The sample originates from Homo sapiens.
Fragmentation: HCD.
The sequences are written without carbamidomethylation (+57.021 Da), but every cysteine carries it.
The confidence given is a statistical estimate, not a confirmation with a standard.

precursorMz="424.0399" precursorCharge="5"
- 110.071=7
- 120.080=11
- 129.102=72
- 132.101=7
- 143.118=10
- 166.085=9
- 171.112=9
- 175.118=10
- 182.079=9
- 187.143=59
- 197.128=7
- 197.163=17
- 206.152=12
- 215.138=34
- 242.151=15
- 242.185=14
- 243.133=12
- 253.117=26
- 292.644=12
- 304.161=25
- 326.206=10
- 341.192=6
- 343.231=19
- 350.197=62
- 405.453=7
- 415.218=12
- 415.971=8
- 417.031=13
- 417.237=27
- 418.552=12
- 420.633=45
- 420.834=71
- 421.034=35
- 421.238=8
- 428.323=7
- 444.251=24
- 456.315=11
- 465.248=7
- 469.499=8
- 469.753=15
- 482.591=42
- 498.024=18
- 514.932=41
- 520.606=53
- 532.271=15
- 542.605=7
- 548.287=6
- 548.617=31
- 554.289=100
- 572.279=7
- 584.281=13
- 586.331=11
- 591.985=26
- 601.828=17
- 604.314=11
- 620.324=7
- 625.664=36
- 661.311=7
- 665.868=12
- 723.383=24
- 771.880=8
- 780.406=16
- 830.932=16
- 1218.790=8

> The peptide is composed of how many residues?
A total of 18 residues.

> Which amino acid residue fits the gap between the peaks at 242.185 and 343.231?
The observed gap, 101.046, agrees with the residue mass of threonine (T), 101.048.

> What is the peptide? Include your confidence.
KITITNDKGRLSKEDIER - good or KITITNDKGRLSKEEVER - speculative
More than one peptide fits the precursor and some of the fragments.

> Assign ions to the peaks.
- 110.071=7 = unassigned
- 120.080=11 = unassigned
- 129.102=72 = unassigned
- 132.101=7 = unassigned
- 143.118=10 = unassigned
- 166.085=9 = unassigned
- 171.112=9 = unassigned
- 175.118=10 = y1
- 182.079=9 = unassigned
- 187.143=59 = unassigned
- 197.128=7 = unassigned
- 197.163=17 = unassigned
- 206.152=12 = unassigned
- 215.138=34 = unassigned
- 242.151=15 = unassigned
- 242.185=14 = b2
- 243.133=12 = unassigned
- 253.117=26 = unassigned
- 292.644=12 = unassigned
- 304.161=25 = y2
- 326.206=10 = b3-NH3
- 341.192=6 = unassigned
- 343.231=19 = b3
- 350.197=62 = unassigned
- 405.453=7 = unassigned
- 415.218=12 = unassigned
- 415.971=8 = unassigned
- 417.031=13 = unassigned
- 417.237=27 = y3
- 418.552=12 = unassigned
- 420.633=45 = precursor-NH3^5
- 420.834=71 = precursor-NH3^5 isotope
- 421.034=35 = precursor-NH3^5 2nd isotope
- 421.238=8 = precursor-NH3^5 3rd isotope
- 428.323=7 = a4
- 444.251=24 = y11+++
- 456.315=11 = b4
- 465.248=7 = unassigned
- 469.499=8 = unassigned
- 469.753=15 = unassigned
- 482.591=42 = y12+++
- 498.024=18 = unassigned
- 514.932=41 = unassigned
- 520.606=53 = y13+++
- 532.271=15 = y4
- 542.605=7 = unassigned
- 548.287=6 = unassigned
- 548.617=31 = unassigned
- 554.289=100 = y14+++
- 572.279=7 = unassigned
- 584.281=13 = unassigned
- 586.331=11 = unassigned
- 591.985=26 = y15+++
- 601.828=17 = y10++
- 604.314=11 = unassigned
- 620.324=7 = unassigned
- 625.664=36 = y16+++
- 661.311=7 = y5
- 665.868=12 = y11++
- 723.383=24 = y12++
- 771.880=8 = unassigned
- 780.406=16 = y13++
- 830.932=16 = y14++
- 1218.790=8 = unassigned

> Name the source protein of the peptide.
Heat shock cognate 71 kDa protein (HSPA8, P11142), residues 500 to 517.

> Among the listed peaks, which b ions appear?
b2, b3 and b4.

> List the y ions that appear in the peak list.
y1, y2, y3, y4, y5, y10, y11, y12, y13, y14, y15 and y16.

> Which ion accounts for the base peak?
You are looking at y14+++ at m/z 554.289, which corresponds to the last 14 residues (TNDKGRLSKEDIER), charge 3+.